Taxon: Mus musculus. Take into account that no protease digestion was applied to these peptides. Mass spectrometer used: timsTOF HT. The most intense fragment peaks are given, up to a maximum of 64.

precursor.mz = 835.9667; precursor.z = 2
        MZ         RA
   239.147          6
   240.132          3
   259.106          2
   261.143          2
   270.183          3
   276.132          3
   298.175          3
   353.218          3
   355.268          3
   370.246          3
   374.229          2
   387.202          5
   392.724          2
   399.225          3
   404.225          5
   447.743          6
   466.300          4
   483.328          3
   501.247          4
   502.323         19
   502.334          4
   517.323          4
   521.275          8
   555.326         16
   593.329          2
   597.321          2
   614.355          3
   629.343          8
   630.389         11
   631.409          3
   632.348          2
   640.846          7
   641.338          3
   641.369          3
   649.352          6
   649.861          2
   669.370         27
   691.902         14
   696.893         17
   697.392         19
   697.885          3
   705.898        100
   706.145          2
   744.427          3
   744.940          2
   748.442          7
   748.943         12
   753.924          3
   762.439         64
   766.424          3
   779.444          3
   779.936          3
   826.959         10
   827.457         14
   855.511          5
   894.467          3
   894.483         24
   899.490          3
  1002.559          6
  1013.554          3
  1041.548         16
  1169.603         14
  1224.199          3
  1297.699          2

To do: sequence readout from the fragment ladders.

Precursor m/z = 835.9667, charge = 2+, neutral mass = 1669.919 Da.

y ions in order from the C-terminus, measured from water plus a proton (19.018):
y2 261.143: +242.125 = possibly E + L/I, or K + N (order not shown)
y3 374.229: +113.086 = L/I
y4 502.323: +128.094 = K
y5 630.389: +128.066 = Q
y 1002.559: +372.170 = a mass that would fit W + W
Taking the last y ion from MH+ leaves 668.37 = a gap, not read here

Reading from the N-terminal end, the b series starts at a proton (1.007):
b 298.175: +297.168 = a gap, not read here
b 399.225: +101.050 = T
b 555.326: +156.101 = R
b 669.370: +114.044 = N
b 766.424: +97.054 = P
b 894.483: +128.059 = Q
b 1041.548: +147.065 = F
b 1169.603: +128.055 = Q
b 1297.699: +128.096 = K
From the last b ion to the whole peptide (MH+ - H2O): 355.22 = a gap, not read here

Combined: {297.168}TRNPQFQKL{242.125}. These steps give only the mass of each gap. Mass does not tell L from I, so L stands for either.

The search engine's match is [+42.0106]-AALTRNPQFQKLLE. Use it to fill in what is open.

297.168 = [+42.0106]-AAL (calculated 297.169)
242.125 = LE (calculated 242.127)
Peptide mass: 1669.915 Da (calculated).

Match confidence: 0.99
Labelled peaks: {"261.143": "y2", "270.183": "a3", "276.132": "internal QF", "298.175": "b3", "355.268": "internal KLL", "370.246": "internal QKL", "374.229": "y3", "399.225": "b4", "447.743": "b8++", "483.328": "internal QKLL", "501.247": "internal PQFQ", "502.323": "y4", "521.275": "b9++", "555.326": "b5", "629.343": "internal PQFQK", "630.389": "y5", "640.846": "b11-NH3++", "641.369": "a6", "649.352": "b11++", "669.370": "b6", "696.893": "b12-H2O++", "697.392": "b12-NH3++", "705.898": "b12++", "753.924": "b13-NH3++", "762.439": "b13++", "766.424": "b7", "779.444": "y13++", "826.959": "parent-H2O++", "827.457": "parent-NH3++", "894.483": "b8", "1002.559": "y8", "1013.554": "a9", "1041.548": "b9", "1169.603": "b10", "1297.699": "b11"}